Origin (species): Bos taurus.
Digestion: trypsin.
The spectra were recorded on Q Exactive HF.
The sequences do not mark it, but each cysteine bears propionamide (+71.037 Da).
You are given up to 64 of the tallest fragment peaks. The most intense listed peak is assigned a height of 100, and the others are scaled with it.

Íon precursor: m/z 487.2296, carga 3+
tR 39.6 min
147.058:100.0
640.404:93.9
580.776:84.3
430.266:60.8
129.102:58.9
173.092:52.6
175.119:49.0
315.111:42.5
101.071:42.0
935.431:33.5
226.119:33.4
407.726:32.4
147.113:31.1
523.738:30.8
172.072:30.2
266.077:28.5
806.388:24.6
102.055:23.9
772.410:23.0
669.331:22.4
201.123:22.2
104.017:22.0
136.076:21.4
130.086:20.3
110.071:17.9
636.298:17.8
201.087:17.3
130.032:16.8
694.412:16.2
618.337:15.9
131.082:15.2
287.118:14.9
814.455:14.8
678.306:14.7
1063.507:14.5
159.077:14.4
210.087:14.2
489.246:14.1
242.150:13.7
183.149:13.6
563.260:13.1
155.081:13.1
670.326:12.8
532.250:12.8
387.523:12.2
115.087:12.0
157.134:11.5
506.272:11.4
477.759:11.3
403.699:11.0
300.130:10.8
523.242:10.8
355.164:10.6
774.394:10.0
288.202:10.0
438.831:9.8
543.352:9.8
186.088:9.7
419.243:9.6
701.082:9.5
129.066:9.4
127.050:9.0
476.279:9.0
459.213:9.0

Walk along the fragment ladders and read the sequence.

Precursor record: m/z 487.2296 | charge 3+ | neutral mass 1458.667 Da.

Starting from water plus a proton (19.018), the y series reads from the C-terminus:
y1 175.119: +156.101 = R
y2 288.202: +113.083 = L/I
y ion 506.272: +218.070 = possibly A + M(+15.99), or M + S
y ion 669.331: +163.059 = Y
y ion 806.388: +137.057 = H
y ion 935.431: +129.043 = E
y ion 1063.507: +128.076 = Q
Step from the final y ion to the whole peptide (MH+): 396.17 = a gap, left open

Starting from a proton (1.007), the b series reads from the N-terminus:
b2 172.072: +171.065 = possibly G + N
b3 300.130: +128.058 = Q

Across the two ladders, b 300.130 to the complement of y 1063.507: 97.04 = P

Together the steps give <171.065>QPQEHY<218.070>LR, with each open stretch written as its mass. Read L as L or I.

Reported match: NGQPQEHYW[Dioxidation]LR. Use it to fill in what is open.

Gap 171.065 -> NG (171.064)
Gap 218.070 -> W[Dioxidation] (218.069)
Its calculated mass is 1458.664 Da, and the precursor gives 1458.667.

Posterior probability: 90%
Peaks accounted for: y8^2 at 580.776, y1 at 175.119, imm Q at 101.071, y6 at 935.431, y7-NH3^2 at 523.738, b2 at 172.072, y5 at 806.388, imm E at 102.055, y4 at 669.331, imm Y at 136.076, imm H at 110.071, y9-NH3^2 at 636.298, y7 at 1063.507, y3-NH3 at 489.246, y7^2 at 532.250, y8^3 at 387.523, y3 at 506.272, y5^2 at 403.699, b3 at 300.130, y7-H2O^2 at 523.242, y2 at 288.202, y6-H2O^2 at 459.213